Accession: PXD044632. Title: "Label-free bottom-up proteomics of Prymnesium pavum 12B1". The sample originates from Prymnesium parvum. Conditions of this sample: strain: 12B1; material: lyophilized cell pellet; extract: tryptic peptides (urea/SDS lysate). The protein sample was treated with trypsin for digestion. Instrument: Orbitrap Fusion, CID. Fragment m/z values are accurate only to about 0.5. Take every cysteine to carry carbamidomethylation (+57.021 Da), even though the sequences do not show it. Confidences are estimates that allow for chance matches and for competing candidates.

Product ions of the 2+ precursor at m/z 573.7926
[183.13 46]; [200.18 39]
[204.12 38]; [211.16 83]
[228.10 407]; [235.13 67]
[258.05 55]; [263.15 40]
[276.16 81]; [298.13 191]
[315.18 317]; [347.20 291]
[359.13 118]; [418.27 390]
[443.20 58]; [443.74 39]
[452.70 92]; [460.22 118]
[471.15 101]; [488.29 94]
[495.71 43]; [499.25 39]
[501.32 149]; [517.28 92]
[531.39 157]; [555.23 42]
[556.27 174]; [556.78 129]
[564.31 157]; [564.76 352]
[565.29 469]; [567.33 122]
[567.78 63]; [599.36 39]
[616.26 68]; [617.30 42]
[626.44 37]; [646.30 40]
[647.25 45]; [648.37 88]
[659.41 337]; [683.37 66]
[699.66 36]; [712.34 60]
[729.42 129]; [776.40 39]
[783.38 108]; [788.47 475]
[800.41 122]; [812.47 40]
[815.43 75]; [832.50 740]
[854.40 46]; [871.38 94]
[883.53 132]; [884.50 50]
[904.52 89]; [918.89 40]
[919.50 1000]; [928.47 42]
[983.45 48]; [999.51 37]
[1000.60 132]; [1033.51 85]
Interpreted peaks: 276.16 -> y2 | 347.20 -> y3 | 418.27 -> y4 | 531.39 -> y5 | 659.41 -> y6 | 788.47 -> y7 | 919.50 -> y8 | 1033.51 -> y9 | 517.28 -> y9(2+) | 228.10 -> b2 | 359.13 -> b3 | 488.29 -> b4 | 616.26 -> b5 | 729.42 -> b6 | 800.41 -> b7 | 871.38 -> b8 | 1000.60 -> b9 | 211.16 -> b2-17 | 471.15 -> b4-17 | 599.36 -> b5-17 | 712.34 -> b6-17 | 783.38 -> b7-17 | 854.40 -> b8-17 | 983.45 -> b9-17 | 200.18 -> a2 | 460.22 -> a4 or y8(2+) | 564.76 -> p-18(2+)
Suggested sequence: LNMEQIAAEK (99%)
Elemental formula: C48H83N13O17S
Calculated mass: 1145.5751 Da
Intensity explained: 56%
Protein: Eukaryotic translation initiation factor 3 subunit E (AB1Y20_020195, A0AB34JUI7)
Position in protein: 358-367
Protein's organism: Prymnesium parvum
Observed mass: 1145.571 Da
Order taken from the database: none